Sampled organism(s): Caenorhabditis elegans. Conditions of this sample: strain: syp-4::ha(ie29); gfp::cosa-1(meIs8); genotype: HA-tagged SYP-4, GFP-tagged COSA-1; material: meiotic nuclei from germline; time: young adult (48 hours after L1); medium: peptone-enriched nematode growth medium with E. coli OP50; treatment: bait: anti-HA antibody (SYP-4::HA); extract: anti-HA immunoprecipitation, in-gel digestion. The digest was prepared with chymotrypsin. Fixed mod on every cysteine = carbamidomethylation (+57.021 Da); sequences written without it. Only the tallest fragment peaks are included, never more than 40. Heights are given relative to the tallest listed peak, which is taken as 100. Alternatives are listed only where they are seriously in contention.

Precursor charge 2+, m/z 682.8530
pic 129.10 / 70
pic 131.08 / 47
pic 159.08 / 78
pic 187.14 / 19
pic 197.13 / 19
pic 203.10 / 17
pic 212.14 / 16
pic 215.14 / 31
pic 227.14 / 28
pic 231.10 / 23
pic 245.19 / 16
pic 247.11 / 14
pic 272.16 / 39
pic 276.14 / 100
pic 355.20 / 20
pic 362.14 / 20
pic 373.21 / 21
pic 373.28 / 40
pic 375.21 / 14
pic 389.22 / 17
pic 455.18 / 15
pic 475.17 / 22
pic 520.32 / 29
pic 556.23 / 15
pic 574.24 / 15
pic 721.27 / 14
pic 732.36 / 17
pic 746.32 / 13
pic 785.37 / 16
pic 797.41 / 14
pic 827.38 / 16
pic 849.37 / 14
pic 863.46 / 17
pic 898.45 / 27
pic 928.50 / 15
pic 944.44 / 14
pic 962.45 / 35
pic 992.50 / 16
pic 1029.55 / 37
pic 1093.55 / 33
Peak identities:
mz,ion
245.19,y2+ +LL
373.28,y3+ +K
520.32,y4+ +M(+15.99)
863.46,y7+ +EDV
992.50,y8+ +E
1093.55,y9+ +T
159.08,b2+ +SA
272.16,b3+ +L
373.21,b4+ +T
746.32,b7+ +EED
928.50,y8-CH4SO+
1029.55,y9-CH4SO+
355.20,b4-H2O+
827.38,b8-H2O+
131.08,a2+
362.14,int. DVM(+15.99)
375.21,int. VM(+15.99)K
389.22,int. M(+15.99)KL
475.17,int. TEED
Top candidate: SALTEEDVM(+15.99)KLL
Assignment confidence: confident, 99%
Elemental formula: C58H101N13O22S; Theoretical neutral mass: 1363.6905 Da; Backbone bonds with an ion: 8 of 11; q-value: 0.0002; From protein: Small ribosomal subunit protein uS2 (rps-0, P46769); Location: 8-19; Protein's organism: Caenorhabditis elegans; Observed mass: 1363.691 Da